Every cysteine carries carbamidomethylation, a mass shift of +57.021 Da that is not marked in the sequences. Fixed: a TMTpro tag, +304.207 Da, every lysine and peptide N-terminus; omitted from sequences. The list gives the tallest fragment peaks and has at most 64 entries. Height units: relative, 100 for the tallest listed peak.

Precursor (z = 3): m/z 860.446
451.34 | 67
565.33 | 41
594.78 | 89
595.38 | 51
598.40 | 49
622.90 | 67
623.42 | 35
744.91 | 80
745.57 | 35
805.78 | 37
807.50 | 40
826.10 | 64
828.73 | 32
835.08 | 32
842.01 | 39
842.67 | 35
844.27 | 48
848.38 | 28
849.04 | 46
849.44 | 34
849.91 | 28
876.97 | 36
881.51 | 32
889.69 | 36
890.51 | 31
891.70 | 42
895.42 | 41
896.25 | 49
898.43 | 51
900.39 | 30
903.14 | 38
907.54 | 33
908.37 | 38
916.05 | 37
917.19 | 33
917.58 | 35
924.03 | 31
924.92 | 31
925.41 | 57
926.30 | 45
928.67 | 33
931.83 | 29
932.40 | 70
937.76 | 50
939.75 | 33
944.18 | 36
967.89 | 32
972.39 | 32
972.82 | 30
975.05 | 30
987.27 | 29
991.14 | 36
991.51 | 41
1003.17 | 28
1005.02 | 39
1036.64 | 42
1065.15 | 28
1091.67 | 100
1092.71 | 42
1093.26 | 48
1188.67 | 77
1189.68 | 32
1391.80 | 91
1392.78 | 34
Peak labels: 451.34 y1 +K; 598.40 y2 +F; 1091.67 y6; 1188.67 y7 +P; 1391.80 b10; 744.91 b11²⁺ +P; 991.51 b15²⁺; 1065.15 b16²⁺ +F; 745.57 y3 or y10²⁺; 1092.71 y6 isotope; 1189.68 y7 isotope; 1392.78 b10 isotope
Peptide candidates:
#1 LIQNMDATAEPCADFFK	0.90
Modifications: only the fixed ones; Chemical formula: C102[13C]14H181N23[15N]4O34S2; Matched intensity: 25%; Bonds covered: 4 of 16; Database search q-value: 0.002; Protein's organism: Macaca mulatta; Residues whose order the peaks leave open: L1-E10, C12-F15

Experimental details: Sampled organism(s): Macaca mulatta. Conditions of this sample: run type: fraction series; material: seminal fluid; mixed conditions: pre-THC, moderate THC, heavy THC and post-discontinuation samples plus pooled reference. The digestion used trypsin. MS instrument: Orbitrap Fusion. Fragment m/z values are accurate only to about 0.5.